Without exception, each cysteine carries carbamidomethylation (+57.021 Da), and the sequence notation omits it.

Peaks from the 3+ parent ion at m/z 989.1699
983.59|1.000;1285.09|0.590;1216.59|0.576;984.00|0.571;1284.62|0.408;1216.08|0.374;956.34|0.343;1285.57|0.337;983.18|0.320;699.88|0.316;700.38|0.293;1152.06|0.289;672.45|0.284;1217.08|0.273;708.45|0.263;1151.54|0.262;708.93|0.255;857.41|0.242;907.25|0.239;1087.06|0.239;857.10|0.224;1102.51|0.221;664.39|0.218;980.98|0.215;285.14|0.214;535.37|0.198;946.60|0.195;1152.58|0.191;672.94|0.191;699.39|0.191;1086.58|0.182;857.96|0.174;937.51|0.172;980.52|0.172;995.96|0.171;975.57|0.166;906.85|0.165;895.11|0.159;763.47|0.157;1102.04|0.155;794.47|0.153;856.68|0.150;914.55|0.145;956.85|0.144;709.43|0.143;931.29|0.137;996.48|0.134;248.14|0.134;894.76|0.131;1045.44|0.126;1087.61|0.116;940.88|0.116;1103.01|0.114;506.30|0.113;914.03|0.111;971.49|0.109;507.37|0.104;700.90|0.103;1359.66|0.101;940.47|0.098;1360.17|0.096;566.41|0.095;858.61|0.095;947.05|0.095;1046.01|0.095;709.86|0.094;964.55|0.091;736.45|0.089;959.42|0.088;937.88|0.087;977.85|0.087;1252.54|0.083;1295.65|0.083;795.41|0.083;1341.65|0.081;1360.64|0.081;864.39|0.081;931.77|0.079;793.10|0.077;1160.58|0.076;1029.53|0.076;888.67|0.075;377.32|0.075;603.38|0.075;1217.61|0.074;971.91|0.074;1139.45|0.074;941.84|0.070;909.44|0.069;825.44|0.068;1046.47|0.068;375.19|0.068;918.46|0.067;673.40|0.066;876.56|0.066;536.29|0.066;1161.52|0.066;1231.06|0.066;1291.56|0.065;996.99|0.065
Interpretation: VGQLHEVLVRPDQLELTEDCKEETK, confident
Modified residues: only the fixed ones
Molecular formula: C126H209N35O45S
Calculated monoisotopic mass: 2964.4863 Da
Error: +0.5 ppm
Explained intensity: 38%
Cleavages seen: 19 of 24
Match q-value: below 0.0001
Order not shown by the fragments: G2-Q3, R10-D12, C20-K21, T24-K25
Labelled peaks: 983.59 p-H2O+++; 1285.09 y21++; 1216.59 y20++; 956.34 y24+++; 1152.06 y19++; 672.45 b12++; 857.41 b15++; 1102.51 y18++; 664.39 b6; 285.14 b3; 535.37 b5; 1086.58 b19++; 995.96 y16++; 975.57 b9; 763.47 b7; 794.47 y6; 248.14 y2; 1045.44 y17++; 506.30 y4; 914.03 b16++; 1359.66 b23++; 964.55 b17++; 736.45 b13++; 1252.54 y10; 795.41 y6 isotope; 1341.65 y22++; 793.10 b14++; 377.32 y3; 1139.45 y9; 909.44 y7; 876.56 b8; 536.29 b5 isotope

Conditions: Sample: Homo sapiens. Protease: trypsin. Run on Orbitrap Fusion Lumos, fragmented with HCD. Fragment masses are of low resolution, good to about 0.5 m/z.